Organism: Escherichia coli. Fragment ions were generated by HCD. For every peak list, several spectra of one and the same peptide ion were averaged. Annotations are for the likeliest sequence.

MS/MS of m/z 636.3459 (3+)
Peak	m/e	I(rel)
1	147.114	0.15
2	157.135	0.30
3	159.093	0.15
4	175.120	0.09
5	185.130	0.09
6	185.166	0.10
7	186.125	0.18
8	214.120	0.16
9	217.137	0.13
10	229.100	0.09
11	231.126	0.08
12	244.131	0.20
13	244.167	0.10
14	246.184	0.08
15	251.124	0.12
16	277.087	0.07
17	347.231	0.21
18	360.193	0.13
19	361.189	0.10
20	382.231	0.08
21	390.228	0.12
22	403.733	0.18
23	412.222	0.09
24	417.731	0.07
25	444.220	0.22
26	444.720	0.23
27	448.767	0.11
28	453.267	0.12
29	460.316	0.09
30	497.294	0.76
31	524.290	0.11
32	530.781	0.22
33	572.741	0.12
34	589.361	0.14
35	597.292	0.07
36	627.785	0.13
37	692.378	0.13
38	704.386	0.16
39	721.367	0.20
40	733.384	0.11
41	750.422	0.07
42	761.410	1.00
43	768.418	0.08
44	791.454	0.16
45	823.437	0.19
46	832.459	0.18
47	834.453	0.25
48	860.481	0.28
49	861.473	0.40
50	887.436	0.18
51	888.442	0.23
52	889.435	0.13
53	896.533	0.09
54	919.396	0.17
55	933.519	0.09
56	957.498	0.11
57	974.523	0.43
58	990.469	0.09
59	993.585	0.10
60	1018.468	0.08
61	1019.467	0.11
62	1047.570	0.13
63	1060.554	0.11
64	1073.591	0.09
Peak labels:
m/z 761.410: y7
m/z 974.523: y9
m/z 860.481: y8
m/z 834.453: b7
m/z 347.231: y3
m/z 721.367: b6
m/z 704.386: y6
m/z 147.114: y1
m/z 589.361: y5
m/z 1047.570: b9
m/z 390.228: b3-H2O
m/z 957.498: y9-NH3
m/z 524.290: b9++
m/z 361.189: b6++
m/z 460.316: y4
m/z 1073.591: y10
m/z 933.519: b8
m/z 246.184: y2
m/z 417.731: b7++
Suggested sequence: VK[+43.0058]HPSEIVNVGDEITVK 75%; alternatively [+43.0058]-VKHPSEIVNVGDEITVK 25%
Positional isomers that this scan does not fully resolve.